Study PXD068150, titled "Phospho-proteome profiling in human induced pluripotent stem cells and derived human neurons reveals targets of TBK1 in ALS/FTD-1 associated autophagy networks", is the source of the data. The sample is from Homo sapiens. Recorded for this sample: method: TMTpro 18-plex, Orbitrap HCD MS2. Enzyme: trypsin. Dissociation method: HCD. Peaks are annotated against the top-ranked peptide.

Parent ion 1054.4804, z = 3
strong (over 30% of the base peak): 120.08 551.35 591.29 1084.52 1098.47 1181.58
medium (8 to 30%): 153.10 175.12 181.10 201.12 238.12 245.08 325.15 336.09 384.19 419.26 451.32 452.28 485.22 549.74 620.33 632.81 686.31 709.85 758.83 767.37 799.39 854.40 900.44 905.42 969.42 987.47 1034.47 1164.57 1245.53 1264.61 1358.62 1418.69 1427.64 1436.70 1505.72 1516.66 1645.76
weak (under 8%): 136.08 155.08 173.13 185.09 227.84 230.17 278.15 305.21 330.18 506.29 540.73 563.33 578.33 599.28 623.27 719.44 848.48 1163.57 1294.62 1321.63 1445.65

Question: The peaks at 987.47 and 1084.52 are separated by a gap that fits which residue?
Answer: The two peaks differ by 97.05; this matches proline (P), residue mass 97.05.

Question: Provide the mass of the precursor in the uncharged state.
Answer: The expression (m/z − 1.00728) × 3 evaluates to 3160.419 Da.

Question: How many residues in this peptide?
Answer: 26 residues.

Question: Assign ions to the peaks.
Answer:
- 120.08: F immonium
- 136.08: Y immonium
- 155.08: internal PG
- 173.13: internal IS-CO
- 175.12: y1
- 185.09: internal SP
- 201.12: internal IS
- 245.08: internal DE
- 305.21: whole tag
- 336.09: internal PGT(+79.97)
- 419.26: b1
- 506.29: b2
- 591.29: y11^2+
- 599.28: y5
- 620.33: b3
- 632.81: y12-H3PO4^2+
- 686.31: y6
- 709.85: y14-H3PO4^2+
- 758.83: y14^2+
- 767.37: b4
- 799.39: y7
- 854.40: b5
- 900.44: y8
- 905.42: b6-CH4SO
- 969.42: b6
- 987.47: y9
- 1034.47: b7-CH4SO
- 1084.52: y10
- 1098.47: b7
- 1163.57: y11-H2O
- 1164.57: y11-H2O 13C
- 1181.58: y11
- 1245.53: b8
- 1264.61: y12-H3PO4
- 1294.62: b9-CH4SO
- 1321.63: y13-H3PO4
- 1358.62: b9
- 1418.69: y14-H3PO4
- 1427.64: b10-H2O
- 1445.65: b10
- 1505.72: y15-H3PO4
- 1516.66: y14
- 1645.76: b12

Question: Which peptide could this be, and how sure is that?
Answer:
1. (+304.21)-NSNM(+15.99)SDEFISLSPGT(+79.97)PPSTLSSSSYR	99%

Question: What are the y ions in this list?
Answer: y1, y5, y6, y7, y8, y9, y10, y11 and y14.

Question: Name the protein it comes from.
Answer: BRCA1-associated RING domain protein 1 (BARD1, Q99728), residues 380 to 405.

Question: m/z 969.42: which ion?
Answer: m/z 969.42 is due to b6, that is, the first 6 residues (NSNMSD), charge 1+.